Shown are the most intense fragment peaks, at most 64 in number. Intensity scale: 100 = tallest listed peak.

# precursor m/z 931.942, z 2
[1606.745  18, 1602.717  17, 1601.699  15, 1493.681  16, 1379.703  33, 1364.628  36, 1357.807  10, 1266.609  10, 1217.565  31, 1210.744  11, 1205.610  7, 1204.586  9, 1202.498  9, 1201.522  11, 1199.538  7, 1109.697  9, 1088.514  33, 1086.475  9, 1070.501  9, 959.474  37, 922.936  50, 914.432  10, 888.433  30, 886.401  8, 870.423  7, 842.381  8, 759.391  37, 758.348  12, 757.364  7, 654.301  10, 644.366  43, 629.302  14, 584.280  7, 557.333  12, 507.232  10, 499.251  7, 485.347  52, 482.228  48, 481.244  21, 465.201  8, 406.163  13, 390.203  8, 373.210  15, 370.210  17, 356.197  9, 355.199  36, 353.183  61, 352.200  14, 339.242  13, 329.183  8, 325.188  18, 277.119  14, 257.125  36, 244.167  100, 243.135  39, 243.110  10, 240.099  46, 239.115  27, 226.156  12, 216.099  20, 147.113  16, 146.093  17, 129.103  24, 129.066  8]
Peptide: QQLEFEEAEN(deam)SALEPK (firm, 99%)
Elemental formula: C80H123N19O32; Backbone bonds with an ion: 13 of 15; Precursor neutral mass: 1861.869 Da
Fragment assignments:
[1606.745  18 [y(14)], 1602.717  17 [?], 1601.699  15 [b(14)-18], 1493.681  16 [y(13)], 1379.703  33 [?], 1364.628  36 [y(12)], 1357.807  10 [?], 1266.609  10 [?], 1217.565  31 [y(11)], 1210.744  11 [?], 1205.610  7 [?], 1204.586  9 [?], 1202.498  9 [b(10)-17], 1201.522  11 [?], 1199.538  7 [y(11)-18], 1109.697  9 [?], 1088.514  33 [y(10)], 1086.475  9 [b(9)-18], 1070.501  9 [y(10)-18], 959.474  37 [y(9)], 922.936  50 [p-18(2+)], 914.432  10 [?], 888.433  30 [y(8)], 886.401  8 [b(7)-18], 870.423  7 [y(8)-18], 842.381  8 [?], 759.391  37 [y(7)], 758.348  12 [?], 757.364  7 [b(6)-18], 654.301  10 [?], 644.366  43 [y(6)], 629.302  14 [b(5)-17], 584.280  7 [?], 557.333  12 [y(5)], 507.232  10 [?], 499.251  7 [b(4)], 485.347  52 [?], 482.228  48 [b(4)-17], 481.244  21 [b(4)-18], 465.201  8 [?], 406.163  13 [int. EFE], 390.203  8 [int. LEF], 373.210  15 [y(3)], 370.210  17 [b(3)], 356.197  9 [?], 355.199  36 [y(3)-18], 353.183  61 [b(3)-17], 352.200  14 [b(3)-18], 339.242  13 [?], 329.183  8 [?], 325.188  18 [?], 277.119  14 [int. EF], 257.125  36 [b(2)], 244.167  100 [y(2)], 243.135  39 [int. LE], 243.110  10 [?], 240.099  46 [b(2)-17], 239.115  27 [b(2)-18], 226.156  12 [y(2)-18], 216.099  20 [?], 147.113  16 [y(1)], 146.093  17 [?], 129.103  24 [y(1)-18], 129.066  8 [?]]

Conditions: Species sampled: Homo sapiens. Proteins were proteolysed with trypsin. Spectra were acquired by HCD fragmentation.